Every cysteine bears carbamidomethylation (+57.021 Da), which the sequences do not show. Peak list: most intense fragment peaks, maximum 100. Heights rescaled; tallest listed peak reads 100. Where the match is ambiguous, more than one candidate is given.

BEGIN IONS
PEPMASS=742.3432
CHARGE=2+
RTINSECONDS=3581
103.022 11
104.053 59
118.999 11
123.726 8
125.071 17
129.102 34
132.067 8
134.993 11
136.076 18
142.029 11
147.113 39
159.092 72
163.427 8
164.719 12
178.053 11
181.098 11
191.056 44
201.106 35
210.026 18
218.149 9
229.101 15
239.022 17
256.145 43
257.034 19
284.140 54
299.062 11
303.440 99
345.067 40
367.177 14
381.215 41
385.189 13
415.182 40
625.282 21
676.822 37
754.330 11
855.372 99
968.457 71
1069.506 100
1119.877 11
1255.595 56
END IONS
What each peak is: 1069.506 y9 | 855.372 y7 | 159.092 immonium W | 968.457 y8 | 104.053 immonium M | 1255.595 y10 | 284.140 PW internal | 256.145 PW-CO internal | 381.215 y3 | 415.182 b3 | 147.113 y1 | 676.822 y11²⁺ | 201.106 a2 | 129.102 y1-H2O | 625.282 y5 | 136.076 immonium Y | 229.101 b2 | 367.177 PWT-H2O internal | 385.189 PWT internal | 754.330 y6 | 218.149 y2
Top hit: MPWTITEEDYAK
Estimated probability: 0.99
Precursor mass error: +1.2 ppm; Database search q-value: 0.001; Protein match: Exosome complex exonuclease RRP44 (Dvir\GJ23805, B4LXN5); Location: 461-472; Precursor neutral mass: 1482.672 Da; Order not shown by the fragments: E8-D9

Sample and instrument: This sample is of Drosophila virilis origin. FLAG pull-down; on-bead trypsin digestion, reduction, alkylation, desalting; Ultimate 3000 nanoLC, 15 cm ReproSil C18-AQ column, 50-min acetonitrile gradient; Q Exactive HF, data-dependent top-10 acquisition, label-free. Sample details: treatment: FLAG-only control pull-down; extract: anti-FLAG affinity purification, on-bead tryptic digest. Protein cleavage by trypsin. Fragmentation: HCD; instrument: Q Exactive HF.